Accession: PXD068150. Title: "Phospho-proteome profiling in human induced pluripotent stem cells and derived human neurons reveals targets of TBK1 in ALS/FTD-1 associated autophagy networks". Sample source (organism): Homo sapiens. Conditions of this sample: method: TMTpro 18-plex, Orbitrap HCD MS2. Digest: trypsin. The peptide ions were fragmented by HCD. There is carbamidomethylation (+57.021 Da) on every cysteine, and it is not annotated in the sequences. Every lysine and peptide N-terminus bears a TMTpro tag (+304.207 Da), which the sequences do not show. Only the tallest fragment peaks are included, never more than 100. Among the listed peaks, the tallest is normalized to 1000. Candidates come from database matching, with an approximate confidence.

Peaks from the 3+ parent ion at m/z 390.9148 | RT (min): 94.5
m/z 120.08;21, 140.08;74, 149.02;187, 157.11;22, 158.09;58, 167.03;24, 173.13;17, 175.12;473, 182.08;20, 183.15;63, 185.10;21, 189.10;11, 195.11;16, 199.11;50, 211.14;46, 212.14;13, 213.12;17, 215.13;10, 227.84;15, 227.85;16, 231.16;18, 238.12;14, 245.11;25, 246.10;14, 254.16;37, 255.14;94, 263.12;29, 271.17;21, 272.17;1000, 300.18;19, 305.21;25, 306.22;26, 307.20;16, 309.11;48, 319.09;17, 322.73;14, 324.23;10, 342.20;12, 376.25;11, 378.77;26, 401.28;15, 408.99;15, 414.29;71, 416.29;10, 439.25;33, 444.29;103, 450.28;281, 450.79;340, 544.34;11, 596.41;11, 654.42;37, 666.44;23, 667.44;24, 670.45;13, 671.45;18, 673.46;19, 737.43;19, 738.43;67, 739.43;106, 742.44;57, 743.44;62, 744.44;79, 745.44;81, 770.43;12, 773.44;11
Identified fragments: 175.12: y1, 272.17: y2, 231.16: b1++, 671.45: b3, 450.28: b5++, 157.11: y1-H2O, 158.09: y1-NH3, 254.16: y2-H2O, 255.14: y2-NH3, 271.17: b2-NH3++, 654.42: b3-NH3, 183.15: PL-CO internal, 211.14: PL internal, 324.23: PLL internal, 342.20: LLD internal, 439.25: PLLD internal, 305.21: whole tag
Peptide: RPLLDPR (fairly high, 85%) or another sequence or form (very low, 15%)
Mass error: +1.7 ppm
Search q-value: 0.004
Source protein: NudC domain-containing protein 1 (NUDCD1, Q96RS6)
Residues: 13-19